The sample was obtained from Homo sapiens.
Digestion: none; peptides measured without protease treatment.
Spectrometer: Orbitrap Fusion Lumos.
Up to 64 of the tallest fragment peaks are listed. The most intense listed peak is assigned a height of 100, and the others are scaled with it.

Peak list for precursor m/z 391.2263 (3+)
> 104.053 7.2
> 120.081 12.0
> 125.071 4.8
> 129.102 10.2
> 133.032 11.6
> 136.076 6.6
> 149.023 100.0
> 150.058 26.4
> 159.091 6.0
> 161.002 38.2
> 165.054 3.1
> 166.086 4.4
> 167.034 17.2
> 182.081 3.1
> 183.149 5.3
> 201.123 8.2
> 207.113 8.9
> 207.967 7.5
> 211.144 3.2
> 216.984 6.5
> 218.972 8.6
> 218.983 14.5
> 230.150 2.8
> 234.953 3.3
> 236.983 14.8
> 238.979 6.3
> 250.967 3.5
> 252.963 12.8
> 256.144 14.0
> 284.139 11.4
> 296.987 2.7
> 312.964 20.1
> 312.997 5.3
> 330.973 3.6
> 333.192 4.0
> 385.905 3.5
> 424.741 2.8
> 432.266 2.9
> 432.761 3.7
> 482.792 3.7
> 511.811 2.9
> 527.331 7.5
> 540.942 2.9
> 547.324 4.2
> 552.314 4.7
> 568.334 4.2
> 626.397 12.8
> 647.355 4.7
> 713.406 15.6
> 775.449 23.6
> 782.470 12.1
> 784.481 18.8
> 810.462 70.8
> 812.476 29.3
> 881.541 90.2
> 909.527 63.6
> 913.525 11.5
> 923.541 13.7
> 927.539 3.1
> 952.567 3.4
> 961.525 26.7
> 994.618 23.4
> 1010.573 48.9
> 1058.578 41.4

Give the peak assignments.
y_1 +M at 150.058 | y_5 at 647.355 | y_6 +K at 775.449 | y_7 +W at 961.525 | y_8 +P at 1058.578 | b_2 +LP at 211.144 | b_7 at 923.541 | b_8++ +V at 511.811 | a_2 at 183.149 | imm. M at 104.053 | imm. W at 159.091

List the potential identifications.
LPWKRIEVM
Confidence in the match: 99%

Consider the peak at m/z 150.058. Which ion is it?
Peak at m/z 150.058, assigned y_1: the last residue (M), charge 1+.

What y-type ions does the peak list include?
y1, y5, y6, y7 and y8.

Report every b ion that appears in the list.
b2, b7 and b8.

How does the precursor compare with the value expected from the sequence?
Expected m/z 391.2267; deviation -1.1 ppm.